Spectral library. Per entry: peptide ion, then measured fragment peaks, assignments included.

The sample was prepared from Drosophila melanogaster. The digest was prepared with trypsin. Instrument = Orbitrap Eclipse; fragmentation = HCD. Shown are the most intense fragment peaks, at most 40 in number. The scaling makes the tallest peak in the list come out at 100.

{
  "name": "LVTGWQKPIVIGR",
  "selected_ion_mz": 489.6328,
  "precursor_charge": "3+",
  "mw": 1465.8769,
  "peak_list": {"129.10": 9,"133.09": 7,"159.09": [27, "W immonium"],"175.12": [4, "y1"],"183.15": 3,"185.16": [56, "a2"],"187.09": 3,"204.11": 3,"213.16": [15, "b2"],"232.14": [6, "y2"],"239.15": 10,"240.13": 11,"244.11": [6, "int. GW"],"257.16": [4, "int. QK"],"298.12": 4,"310.21": [3, "int. PIV"],"315.15": [9, "int. WQ"],"327.72": [4, "y6^2+"],"345.16": [13, "int. TGW"],"345.22": [8, "y3"],"362.18": 6,"372.17": [3, "int. GWQ"],"391.77": [3, "y7^2+"],"400.99": 6,"419.00": 14,"444.29": [12, "y4"],"447.29": [3, "y8-NH3^2+"],"473.21": [7, "int. TGWQ"],"548.84": [5, "y9^2+"],"557.38": [6, "y5"],"577.35": [9, "y10^2+"],"619.36": [4, "y11-NH3^2+"],"627.87": [33, "y11^2+"],"654.43": [100, "y6"],"677.40": [6, "y12^2+"],"677.91": [6, "y12^2+ isotope"],"782.52": [26, "y7"],"847.45": 3,"893.56": [4, "y8-NH3"],"910.58": [15, "y8"]}
}
How sure: 0.99

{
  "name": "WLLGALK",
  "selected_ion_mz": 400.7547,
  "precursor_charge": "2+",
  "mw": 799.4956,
  "peak_list": {"87.04": 3,"89.06": 8,"110.07": 3,"111.04": 3,"114.09": 12,"120.08": 13,"129.10": [7, "y1-H2O"],"130.06": 5,"130.09": [3, "y1-NH3"],"132.08": 4,"133.09": 7,"137.06": 3,"147.11": [6, "y1"],"159.09": [21, "W immonium"],"163.08": 4,"170.06": 14,"175.12": 10,"187.09": 5,"215.08": 9,"227.18": 3,"228.16": 3,"242.15": 6,"251.15": 3,"255.15": 7,"260.20": [5, "y2"],"272.18": [7, "a2"],"288.20": 4,"300.17": [9, "b2"],"312.17": 3,"349.21": 10,"354.17": 8,"367.22": 45,"388.25": [5, "y4"],"402.96": 4,"418.99": 100,"474.28": 6,"501.34": [8, "y5"],"587.37": 3,"614.42": [8, "y6"],"654.37": 6}
}
How sure: 0.99

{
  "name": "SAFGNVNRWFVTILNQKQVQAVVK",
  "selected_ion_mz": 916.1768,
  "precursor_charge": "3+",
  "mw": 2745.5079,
  "peak_list": {"246.18": [72, "y2"],"345.25": [21, "y3"],"416.29": [30, "y4"],"544.35": [28, "y5"],"576.29": 31,"590.29": [34, "b10^2+"],"627.88": [24, "y11^2+"],"639.82": [24, "b11^2+"],"643.41": [36, "y6"],"654.39": 19,"681.34": [77, "b12-H2O^2+"],"690.35": [49, "b12^2+"],"737.88": [23, "b13-H2O^2+"],"771.47": [68, "y7"],"846.42": [35, "b8"],"899.57": [68, "y8"],"910.50": [46, "prec-NH3^3+"],"1027.62": [33, "y9"],"1032.50": [47, "b9"],"1052.56": [33, "b18^2+"],"1102.09": [27, "b19^2+"],"1124.64": [37, "y10-NH3"],"1141.67": [100, "y10"],"1166.62": 20,"1179.57": [66, "b10"],"1201.64": [20, "b21^2+"],"1237.72": [21, "y11-NH3"],"1250.64": [23, "a11"],"1251.66": 33,"1254.75": [66, "y11"],"1278.64": [89, "b11"],"1361.67": [35, "b12-H2O"],"1379.68": [76, "b12"],"1464.77": [36, "a13"],"1468.88": [19, "y13"],"1492.77": [85, "b13"],"1577.85": [19, "a14"],"1605.85": [59, "b14"],"1719.89": [32, "b15"],"1847.95": [22, "b16"]}
}
How sure: 0.99